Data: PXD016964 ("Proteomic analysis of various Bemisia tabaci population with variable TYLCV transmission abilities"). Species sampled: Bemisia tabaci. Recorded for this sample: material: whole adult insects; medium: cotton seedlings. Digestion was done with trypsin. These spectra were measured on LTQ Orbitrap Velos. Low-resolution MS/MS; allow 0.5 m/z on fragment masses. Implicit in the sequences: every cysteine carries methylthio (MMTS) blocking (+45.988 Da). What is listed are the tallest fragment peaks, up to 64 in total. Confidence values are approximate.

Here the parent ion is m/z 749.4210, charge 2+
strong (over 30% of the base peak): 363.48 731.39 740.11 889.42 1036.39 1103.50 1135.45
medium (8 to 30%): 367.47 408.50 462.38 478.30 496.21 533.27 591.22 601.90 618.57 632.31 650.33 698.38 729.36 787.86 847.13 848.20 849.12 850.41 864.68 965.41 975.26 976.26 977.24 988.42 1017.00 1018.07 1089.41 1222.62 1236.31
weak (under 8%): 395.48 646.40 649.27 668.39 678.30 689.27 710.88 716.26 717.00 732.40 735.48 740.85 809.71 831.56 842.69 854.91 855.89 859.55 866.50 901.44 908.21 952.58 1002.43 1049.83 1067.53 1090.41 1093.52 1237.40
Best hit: (-17.03)-QLAVTLDQLAVSTR
Confidence: 99%
Modifications: cyclisation to pyroglutamate on the N-terminus
Formula: C65H112N18O22
Mass error: +5.1 ppm
Explained intensity: 46%
Bonds covered: 9 of 13
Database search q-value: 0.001
Source protein: Myosin tail domain-containing protein (BEMITA_LOCUS10627, A0A9P0ADE7)
Measured neutral mass: 1496.827 Da
Order not fixed by the main ion series: Q1-A3, D7-Q8, T13-R14
Annotation: 363.48 (y3) | 462.38 (y4) | 533.27 (y5) | 646.40 (y6) | 889.42 (y8) | 1002.43 (y9) | 1103.50 (y10) | 601.90 (y11^2) | 496.21 (b5) | 965.41 (b9) | 1036.39 (b10) | 1135.45 (b11) | 1222.62 (b12) | 478.30 (b5-H2O) | 591.22 (b6-H2O) | 740.11 (p-H2O^2)